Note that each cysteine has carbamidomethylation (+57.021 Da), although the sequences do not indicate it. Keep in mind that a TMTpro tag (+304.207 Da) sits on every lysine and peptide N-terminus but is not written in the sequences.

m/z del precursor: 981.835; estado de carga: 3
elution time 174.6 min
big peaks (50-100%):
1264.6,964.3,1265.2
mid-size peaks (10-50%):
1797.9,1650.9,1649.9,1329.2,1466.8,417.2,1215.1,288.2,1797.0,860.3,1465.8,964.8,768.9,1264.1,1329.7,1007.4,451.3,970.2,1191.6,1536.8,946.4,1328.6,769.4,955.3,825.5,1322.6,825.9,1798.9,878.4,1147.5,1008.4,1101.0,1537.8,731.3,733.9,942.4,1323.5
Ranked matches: {"NIATYEEQLVALFGTNMDIVEPTA": "probable"}
Modifications: only the fixed ones
Backbone bonds with an ion: 8 of 23
Source protein: cAMP-dependent protein kinase type II-beta regulatory subunit (PRKAR2B, P31323)
Protein positions: 395-418
Neutral mass: 2942.483 Da
Matched peaks:
b20(2+)	1264.6
b13 13C	1797.9
b12 13C	1650.9
b12	1649.9
b10 13C	1466.8
y4	417.2
b19(2+)	1215.1
y3	288.2
b13	1797.0
b10	1465.8
b11(2+)	768.9
b11	1536.8
b21(2+)	1328.6
b12(2+)	825.5
y11	1147.5
b17(2+)	1101.0
b11 13C	1537.8

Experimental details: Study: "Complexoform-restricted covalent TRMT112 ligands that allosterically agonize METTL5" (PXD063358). Taxon: Homo sapiens. Experimental condition: strain: Ramos; material: cells; extract: streptavidin enrichment of probe-labelled proteins (protein-directed ABPP); method: TMT multiplex, MS3, Orbitrap; multiplexed conditions: DMSO or competitors FWG-1A, FWG-1B, FWG-2A, FWG-2B (50 µM, 3 h) followed by alkyne probes FWG-3A, FWG-3B, FWG-4A, FWG-4B (10 µM, 1 h); fraction: 07. Proteins were subjected to digestion with trypsin. Method used for fragmentation: CID. Fragment m/z values are accurate only to about 0.5.